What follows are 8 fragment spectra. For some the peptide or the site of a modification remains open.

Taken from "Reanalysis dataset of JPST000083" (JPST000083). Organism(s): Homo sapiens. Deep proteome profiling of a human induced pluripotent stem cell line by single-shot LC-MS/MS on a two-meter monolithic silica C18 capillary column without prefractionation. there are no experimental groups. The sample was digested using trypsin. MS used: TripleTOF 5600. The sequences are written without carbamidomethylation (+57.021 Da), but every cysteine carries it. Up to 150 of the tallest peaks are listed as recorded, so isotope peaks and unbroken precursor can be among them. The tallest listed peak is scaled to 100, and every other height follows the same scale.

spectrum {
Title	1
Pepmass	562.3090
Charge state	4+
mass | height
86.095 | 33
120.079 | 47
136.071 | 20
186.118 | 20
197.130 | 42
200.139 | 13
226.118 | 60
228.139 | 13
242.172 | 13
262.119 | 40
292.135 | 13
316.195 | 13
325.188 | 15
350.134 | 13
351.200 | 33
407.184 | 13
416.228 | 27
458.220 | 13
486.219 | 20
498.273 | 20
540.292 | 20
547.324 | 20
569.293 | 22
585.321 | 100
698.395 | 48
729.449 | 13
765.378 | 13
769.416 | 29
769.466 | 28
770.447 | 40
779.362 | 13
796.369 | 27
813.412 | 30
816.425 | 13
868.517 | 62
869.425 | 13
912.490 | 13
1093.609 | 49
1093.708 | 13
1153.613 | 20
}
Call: (pyro)-QIFNVNNLNLPQVALSFGFK, 90%
PTMs: cyclisation to pyroglutamate on the N-terminus; Intensity explained: 34%; Cleavages seen: 5 of 19; Residues whose order the peaks leave open: Q1-L10, P11-V13, L15-S16, G18-K20
Peak labels: 86.095 -> immonium L/I; 120.079 -> immonium F; 197.130 -> a2; 325.188 -> internal NLP; 351.200 -> y3; 498.273 -> y4; 698.395 -> y6; 769.416 -> y7; 796.369 -> b7-17; 1093.609 -> y10; 1153.613 -> b10

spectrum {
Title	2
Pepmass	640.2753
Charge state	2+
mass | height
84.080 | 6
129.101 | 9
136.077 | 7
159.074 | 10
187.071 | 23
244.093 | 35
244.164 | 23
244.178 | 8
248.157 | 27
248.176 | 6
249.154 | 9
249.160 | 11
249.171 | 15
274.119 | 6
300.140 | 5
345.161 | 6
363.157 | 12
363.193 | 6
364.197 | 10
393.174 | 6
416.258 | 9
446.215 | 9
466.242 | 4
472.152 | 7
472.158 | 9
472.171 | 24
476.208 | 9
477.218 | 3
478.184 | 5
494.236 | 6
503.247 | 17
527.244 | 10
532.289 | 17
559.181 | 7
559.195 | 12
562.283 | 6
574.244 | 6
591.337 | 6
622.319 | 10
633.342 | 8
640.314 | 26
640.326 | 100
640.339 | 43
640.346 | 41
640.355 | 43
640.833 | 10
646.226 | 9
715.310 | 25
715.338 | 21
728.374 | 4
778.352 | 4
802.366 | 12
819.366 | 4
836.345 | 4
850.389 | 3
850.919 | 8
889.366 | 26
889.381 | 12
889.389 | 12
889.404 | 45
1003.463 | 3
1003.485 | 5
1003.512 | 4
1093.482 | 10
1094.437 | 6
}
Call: DAGFSSPDGSDPK, 99%
PTMs: none; Intensity explained: 24%; Cleavages seen: 7 of 12; Residues whose order the peaks leave open: D1-A2, P7-D8, G9-D11, P12-K13
Peak labels: 84.080 -> immonium K-17; 129.101 -> y1-18; 159.074 -> a2; 187.071 -> b2; 244.093 -> b3; 244.164 -> y2; 393.174 -> y8-17^2; 472.171 -> internal PDGSD; 478.184 -> b5; 503.247 -> y5; 574.244 -> y12-17^2; 715.338 -> y7; 802.366 -> y8; 889.389 -> y9; 1093.482 -> y11

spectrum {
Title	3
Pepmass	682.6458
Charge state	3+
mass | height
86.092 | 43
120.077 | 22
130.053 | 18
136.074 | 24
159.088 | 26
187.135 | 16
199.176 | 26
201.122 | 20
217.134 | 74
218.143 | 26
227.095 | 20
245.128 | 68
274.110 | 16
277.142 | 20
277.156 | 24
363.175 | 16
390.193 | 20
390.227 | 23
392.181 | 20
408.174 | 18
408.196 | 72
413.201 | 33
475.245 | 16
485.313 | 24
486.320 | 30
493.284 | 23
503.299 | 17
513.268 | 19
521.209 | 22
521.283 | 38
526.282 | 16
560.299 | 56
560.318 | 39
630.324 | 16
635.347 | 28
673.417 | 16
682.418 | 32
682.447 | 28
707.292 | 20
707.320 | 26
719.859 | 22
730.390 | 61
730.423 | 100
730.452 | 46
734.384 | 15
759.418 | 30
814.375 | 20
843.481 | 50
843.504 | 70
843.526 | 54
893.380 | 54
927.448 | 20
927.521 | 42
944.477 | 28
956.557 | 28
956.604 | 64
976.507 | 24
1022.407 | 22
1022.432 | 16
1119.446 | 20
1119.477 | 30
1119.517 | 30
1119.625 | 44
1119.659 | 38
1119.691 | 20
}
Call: LCQPSLDLPEWWECGR, 90%
PTMs: only the fixed ones; Intensity explained: 9%; Cleavages seen: 6 of 15; Residues whose order the peaks leave open: L1-D7, E13-R16
Peak labels: 521.209 -> y4; 707.292 -> y5; 814.375 -> b7; 893.380 -> y6; 927.448 -> b8; 1022.407 -> y7; 1119.477 -> y8

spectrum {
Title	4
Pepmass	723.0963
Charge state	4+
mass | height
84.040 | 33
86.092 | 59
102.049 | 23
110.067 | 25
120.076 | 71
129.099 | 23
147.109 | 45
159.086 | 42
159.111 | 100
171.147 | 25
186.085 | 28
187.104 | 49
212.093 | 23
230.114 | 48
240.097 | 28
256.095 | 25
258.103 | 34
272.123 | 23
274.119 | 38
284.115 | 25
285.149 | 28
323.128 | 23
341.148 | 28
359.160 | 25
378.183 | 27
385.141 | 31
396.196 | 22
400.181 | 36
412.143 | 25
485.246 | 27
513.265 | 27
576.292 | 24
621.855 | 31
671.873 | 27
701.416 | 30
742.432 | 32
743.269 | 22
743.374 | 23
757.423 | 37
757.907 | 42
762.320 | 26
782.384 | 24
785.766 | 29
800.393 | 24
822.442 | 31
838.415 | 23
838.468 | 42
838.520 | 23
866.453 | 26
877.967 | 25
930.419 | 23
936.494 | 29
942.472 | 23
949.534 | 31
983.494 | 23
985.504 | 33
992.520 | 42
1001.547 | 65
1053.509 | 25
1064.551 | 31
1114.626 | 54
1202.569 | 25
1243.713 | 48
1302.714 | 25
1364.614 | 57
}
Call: SVGDESWEQTQEGDVGALYHEQLALK, 90%
PTMs: none; Intensity explained: 22%; Cleavages seen: 8 of 25; Residues whose order the peaks leave open: S1-V2, G3-D4, E5-Q9, T10-V15, G16-A17, E21-K26
Peak labels: 159.111 -> a2; 187.104 -> b2; 272.123 -> internal VGD; 341.148 -> b4-18; 359.160 -> b4; 621.855 -> y11^2; 701.416 -> y6; 838.468 -> y7; 936.494 -> y17^2; 1001.547 -> y8; 1114.626 -> y9

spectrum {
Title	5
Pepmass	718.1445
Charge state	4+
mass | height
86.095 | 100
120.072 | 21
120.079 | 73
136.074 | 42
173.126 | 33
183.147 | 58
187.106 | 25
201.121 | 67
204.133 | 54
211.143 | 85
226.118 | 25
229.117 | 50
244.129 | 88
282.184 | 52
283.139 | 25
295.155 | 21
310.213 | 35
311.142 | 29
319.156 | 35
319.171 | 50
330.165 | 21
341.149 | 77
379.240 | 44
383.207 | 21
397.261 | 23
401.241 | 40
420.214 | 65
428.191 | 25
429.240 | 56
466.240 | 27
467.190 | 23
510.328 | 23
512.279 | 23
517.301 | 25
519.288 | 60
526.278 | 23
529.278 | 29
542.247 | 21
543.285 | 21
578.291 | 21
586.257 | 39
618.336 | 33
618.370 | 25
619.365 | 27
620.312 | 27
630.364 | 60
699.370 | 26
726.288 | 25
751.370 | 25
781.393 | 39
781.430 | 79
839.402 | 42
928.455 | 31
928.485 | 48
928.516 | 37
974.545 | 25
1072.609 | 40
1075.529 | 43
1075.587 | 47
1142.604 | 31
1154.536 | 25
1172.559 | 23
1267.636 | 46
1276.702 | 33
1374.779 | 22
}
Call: VTVEPQDSGTSALPLVSLFFYVVTDGK, 90%
PTMs: none; Intensity explained: 40%; Cleavages seen: 12 of 26; Residues whose order the peaks leave open: V1-T2, V3-E4, Q6-T10, S11-A12, L13-L18, G26-K27
Peak labels: 86.095 -> immonium L/I; 120.079 -> immonium F; 136.074 -> immonium Y; 173.126 -> a2; 187.106 -> y2-17; 201.121 -> b2; 204.133 -> y2; 282.184 -> b3-18; 319.156 -> y3; 330.165 -> internal TVE; 420.214 -> y4; 429.240 -> b4; 510.328 -> internal PLVSL; 526.278 -> b5; 529.278 -> y9-18^2; 618.336 -> y6; 751.370 -> b7-18; 781.393 -> y7; 928.485 -> y8; 928.516 -> y17^2; 1075.529 -> y9; 1154.536 -> b12-18; 1172.559 -> b12; 1267.636 -> b13-18

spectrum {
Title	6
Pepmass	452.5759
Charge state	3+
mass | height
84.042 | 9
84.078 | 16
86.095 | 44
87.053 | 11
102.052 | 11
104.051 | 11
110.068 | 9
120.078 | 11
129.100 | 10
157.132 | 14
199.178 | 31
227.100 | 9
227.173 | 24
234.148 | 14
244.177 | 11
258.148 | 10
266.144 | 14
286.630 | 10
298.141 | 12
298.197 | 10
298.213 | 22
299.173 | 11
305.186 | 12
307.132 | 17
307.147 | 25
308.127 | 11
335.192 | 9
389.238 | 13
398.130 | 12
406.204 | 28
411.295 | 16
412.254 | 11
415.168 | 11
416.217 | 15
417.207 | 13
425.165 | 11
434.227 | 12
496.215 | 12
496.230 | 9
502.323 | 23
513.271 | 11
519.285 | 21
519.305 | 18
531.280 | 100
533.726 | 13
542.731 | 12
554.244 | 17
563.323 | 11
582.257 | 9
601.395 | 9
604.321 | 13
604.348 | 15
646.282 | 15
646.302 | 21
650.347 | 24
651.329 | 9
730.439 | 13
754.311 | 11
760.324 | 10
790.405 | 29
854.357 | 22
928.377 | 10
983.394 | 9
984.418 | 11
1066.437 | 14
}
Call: LIAINANDPEASK, 99%
PTMs: none; Intensity explained: 37%; Cleavages seen: 8 of 12; Residues whose order the peaks leave open: N5-N7, S12-K13
Peak labels: 86.095 -> immonium L/I; 199.178 -> a2; 227.173 -> b2; 234.148 -> y2; 266.144 -> y5^2; 298.141 -> internal PEA; 298.213 -> b3; 299.173 -> internal AIN; 305.186 -> y3; 411.295 -> b4; 412.254 -> internal IAIN; 416.217 -> y4-18; 417.207 -> y4-17; 434.227 -> y4; 513.271 -> y5-18; 531.280 -> y5; 646.302 -> y6

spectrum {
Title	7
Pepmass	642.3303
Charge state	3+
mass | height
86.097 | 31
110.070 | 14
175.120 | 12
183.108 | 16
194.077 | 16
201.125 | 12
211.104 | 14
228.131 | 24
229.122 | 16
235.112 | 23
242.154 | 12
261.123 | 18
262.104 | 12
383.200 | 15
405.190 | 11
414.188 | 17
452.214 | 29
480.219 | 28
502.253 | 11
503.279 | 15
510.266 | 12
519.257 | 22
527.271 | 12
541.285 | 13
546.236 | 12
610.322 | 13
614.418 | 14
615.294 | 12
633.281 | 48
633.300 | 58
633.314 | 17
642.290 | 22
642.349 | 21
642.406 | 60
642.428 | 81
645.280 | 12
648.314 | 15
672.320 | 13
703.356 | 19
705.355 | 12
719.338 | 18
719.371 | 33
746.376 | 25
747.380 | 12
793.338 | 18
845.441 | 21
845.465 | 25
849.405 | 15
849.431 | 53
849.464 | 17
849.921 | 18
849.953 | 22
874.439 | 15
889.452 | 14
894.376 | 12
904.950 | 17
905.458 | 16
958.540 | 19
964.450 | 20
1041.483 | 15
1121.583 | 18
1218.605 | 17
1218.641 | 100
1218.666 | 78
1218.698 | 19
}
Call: VQGIDGHPYIVLNNTER, 99%
PTMs: none; Intensity explained: 32%; Cleavages seen: 9 of 16; Residues whose order the peaks leave open: V1-Q2, G3-H7, N14-E16
Peak labels: 86.097 -> immonium L/I; 110.070 -> immonium H; 175.120 -> y1; 211.104 -> b2-17; 228.131 -> b2; 519.257 -> y4; 615.294 -> y5-18; 633.300 -> y5; 746.376 -> y6; 747.380 -> y6 isotope; 845.441 -> y7; 849.431 -> y15^2; 904.950 -> y16-17^2; 905.458 -> y16-17^2 isotope; 958.540 -> y8; 1121.583 -> y9; 1218.641 -> y10

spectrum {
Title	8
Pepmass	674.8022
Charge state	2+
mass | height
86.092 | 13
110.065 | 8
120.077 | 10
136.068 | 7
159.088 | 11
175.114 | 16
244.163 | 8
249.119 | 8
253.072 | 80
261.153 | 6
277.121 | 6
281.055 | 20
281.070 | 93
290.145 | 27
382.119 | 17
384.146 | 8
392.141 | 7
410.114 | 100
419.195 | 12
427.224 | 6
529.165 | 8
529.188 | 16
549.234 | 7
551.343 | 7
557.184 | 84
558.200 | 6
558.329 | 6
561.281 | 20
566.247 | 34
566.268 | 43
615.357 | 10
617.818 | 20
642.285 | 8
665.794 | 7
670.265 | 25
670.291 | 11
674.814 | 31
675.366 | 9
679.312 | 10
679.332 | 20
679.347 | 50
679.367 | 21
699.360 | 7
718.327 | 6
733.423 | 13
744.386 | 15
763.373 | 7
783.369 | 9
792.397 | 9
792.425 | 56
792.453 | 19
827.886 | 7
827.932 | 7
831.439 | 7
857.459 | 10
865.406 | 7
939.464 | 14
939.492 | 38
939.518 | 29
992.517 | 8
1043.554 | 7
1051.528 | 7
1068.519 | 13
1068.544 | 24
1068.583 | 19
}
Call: SDGHCIEKM(ox)QK, 60%
Peak labels: 557.184 -> b5; 665.794 -> prec-18^2; 670.265 -> b6; 679.347 -> y5; 792.425 -> y6